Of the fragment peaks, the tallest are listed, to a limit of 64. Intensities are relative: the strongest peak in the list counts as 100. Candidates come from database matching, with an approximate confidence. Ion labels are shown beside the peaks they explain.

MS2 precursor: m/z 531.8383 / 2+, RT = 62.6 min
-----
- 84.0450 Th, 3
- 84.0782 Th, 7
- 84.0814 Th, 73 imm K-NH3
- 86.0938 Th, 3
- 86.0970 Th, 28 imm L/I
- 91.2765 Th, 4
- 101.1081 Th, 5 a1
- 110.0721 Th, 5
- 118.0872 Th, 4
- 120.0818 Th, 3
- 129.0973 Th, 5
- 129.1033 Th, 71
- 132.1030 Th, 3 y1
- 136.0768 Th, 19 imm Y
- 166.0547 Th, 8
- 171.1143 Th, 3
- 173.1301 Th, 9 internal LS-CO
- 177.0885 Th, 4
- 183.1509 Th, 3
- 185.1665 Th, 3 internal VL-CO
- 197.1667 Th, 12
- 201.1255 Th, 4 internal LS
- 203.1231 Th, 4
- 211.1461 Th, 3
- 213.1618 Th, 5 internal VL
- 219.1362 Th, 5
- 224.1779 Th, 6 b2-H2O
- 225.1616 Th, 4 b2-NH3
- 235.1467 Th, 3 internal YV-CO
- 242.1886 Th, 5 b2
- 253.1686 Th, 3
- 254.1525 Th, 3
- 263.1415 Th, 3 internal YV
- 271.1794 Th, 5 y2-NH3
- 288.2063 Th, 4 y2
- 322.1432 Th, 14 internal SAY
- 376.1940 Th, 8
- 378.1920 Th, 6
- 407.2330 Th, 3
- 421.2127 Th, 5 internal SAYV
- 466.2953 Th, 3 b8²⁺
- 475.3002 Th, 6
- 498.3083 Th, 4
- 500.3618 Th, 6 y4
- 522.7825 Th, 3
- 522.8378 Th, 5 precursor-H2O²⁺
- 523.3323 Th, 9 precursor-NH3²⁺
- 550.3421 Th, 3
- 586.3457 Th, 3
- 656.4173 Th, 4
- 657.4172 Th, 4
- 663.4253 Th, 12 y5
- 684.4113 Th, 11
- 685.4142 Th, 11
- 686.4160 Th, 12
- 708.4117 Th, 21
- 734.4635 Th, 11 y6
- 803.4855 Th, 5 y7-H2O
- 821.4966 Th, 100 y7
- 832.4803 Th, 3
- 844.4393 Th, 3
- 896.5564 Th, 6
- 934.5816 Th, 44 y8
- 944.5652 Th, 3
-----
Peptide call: KLSAYVLRL (prob. 90%); or KLSAYVIRL (prob. 10%)
Modifications: none | Precursor mass error: +2.2 ppm | Bond coverage: 7 of 8

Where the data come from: Derived from Homo sapiens. The sample: run type: fraction series; strain: SK-N-MC expressing HLA-A*02:01; material: cells; health: Ewing sarcoma; treatment: interferon gamma; dose: 100 IU/mL; time: 24 h; extract: HLA class I peptides (bb7.2 immunoprecipitation); fraction: 6. Undigested sample; no protease applied. Peptides were fragmented with HCD and the spectra were recorded on Orbitrap Fusion.